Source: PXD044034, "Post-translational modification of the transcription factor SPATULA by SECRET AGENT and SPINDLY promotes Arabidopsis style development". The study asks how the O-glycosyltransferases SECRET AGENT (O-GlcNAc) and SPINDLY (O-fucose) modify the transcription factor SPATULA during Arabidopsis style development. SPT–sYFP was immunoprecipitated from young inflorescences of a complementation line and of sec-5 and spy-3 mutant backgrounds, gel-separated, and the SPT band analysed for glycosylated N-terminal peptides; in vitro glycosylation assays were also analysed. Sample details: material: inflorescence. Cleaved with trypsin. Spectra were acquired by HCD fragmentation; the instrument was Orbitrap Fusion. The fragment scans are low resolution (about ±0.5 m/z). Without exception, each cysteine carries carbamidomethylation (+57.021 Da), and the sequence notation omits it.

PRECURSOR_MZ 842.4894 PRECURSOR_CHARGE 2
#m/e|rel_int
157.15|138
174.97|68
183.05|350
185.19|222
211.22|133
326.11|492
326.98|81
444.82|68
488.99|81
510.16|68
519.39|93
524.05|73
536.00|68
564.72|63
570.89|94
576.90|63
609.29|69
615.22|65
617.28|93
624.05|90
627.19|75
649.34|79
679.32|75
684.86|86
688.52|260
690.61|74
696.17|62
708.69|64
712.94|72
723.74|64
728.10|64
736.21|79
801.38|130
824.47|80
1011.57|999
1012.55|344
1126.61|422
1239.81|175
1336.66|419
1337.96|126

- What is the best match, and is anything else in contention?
  1. IAYPIDPILALEISR 0.99

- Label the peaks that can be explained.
  174.97 [y1]; 617.28 [y5]; 688.52 [y6]; 801.38 [y7]; 1011.57 [y9]; 1126.61 [y10]; 1239.81 [y11]; 1336.66 [y12]; 185.19 [b2]; 157.15 [a2 or y1-H2O]; 1012.55 [y9 13C]

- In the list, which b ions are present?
  b2.

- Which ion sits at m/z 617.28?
  m/z 617.28 = y5; the last 5 residues (LEISR), charge 1+.

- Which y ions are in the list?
  y1, y5, y6, y7, y9, y10, y11 and y12.

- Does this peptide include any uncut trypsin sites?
  Count: 0.